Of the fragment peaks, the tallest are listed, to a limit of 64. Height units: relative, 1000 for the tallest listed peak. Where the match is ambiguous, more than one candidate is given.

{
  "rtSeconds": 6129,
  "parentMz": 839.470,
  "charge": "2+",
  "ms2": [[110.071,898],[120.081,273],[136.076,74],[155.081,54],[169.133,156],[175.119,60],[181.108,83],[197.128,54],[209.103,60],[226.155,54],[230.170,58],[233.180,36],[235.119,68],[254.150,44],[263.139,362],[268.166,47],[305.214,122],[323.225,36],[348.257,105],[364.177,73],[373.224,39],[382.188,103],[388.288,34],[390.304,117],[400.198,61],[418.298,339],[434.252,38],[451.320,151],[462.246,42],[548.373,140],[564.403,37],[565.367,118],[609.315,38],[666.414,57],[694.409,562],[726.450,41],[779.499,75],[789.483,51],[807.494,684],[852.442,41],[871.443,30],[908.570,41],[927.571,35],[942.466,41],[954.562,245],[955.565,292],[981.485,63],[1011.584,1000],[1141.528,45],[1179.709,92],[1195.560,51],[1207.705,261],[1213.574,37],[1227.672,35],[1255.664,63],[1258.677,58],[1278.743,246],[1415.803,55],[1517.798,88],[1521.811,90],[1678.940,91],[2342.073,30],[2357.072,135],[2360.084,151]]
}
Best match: (+304.21)-IFEIFGPVAHPF
Confidence: near certain
Competing matches: none found
Bonds covered: 9 of 11
Neutral mass: 1676.925 Da
Specificity: one end was not made by the enzyme
Order taken from the database: P7-V8, P11-F12
Explained peaks: 1011.58 (b6); 110.07 (imm. H); 807.49 (b4); 694.41 (b3); 263.14 (y2); 418.30 (b1); 955.57 (b5 isotope); 120.08 (imm. F); 1207.71 (b8); 1278.74 (b9); 954.56 (b5); 169.13 (internal PV-CO); 305.21 (tag ion); 565.37 (b2); 390.30 (a1); 382.19 (y3-H2O); 1179.71 (a8); 181.11 (internal AH-CO); 779.50 (a4); 235.12 (internal HP); 400.20 (y3); 209.10 (internal AH); 666.41 (a3); 1415.80 (b10); 155.08 (internal GP); 197.13 (internal PV); 789.48 (b4-H2O); 268.17 (internal PVA); 254.15 (internal GPV); 871.44 (y8)

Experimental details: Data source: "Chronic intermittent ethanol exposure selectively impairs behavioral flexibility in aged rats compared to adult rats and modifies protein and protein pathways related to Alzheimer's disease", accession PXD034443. Origin (species): Rattus norvegicus. Sample conditions: material: hippocampus; time: aged (70 weeks old at start); tmt mix: ethanol gavage and water gavage rats; fraction: 21. Enzymatic digestion was performed using trypsin. The peptides were measured on Q Exactive HF.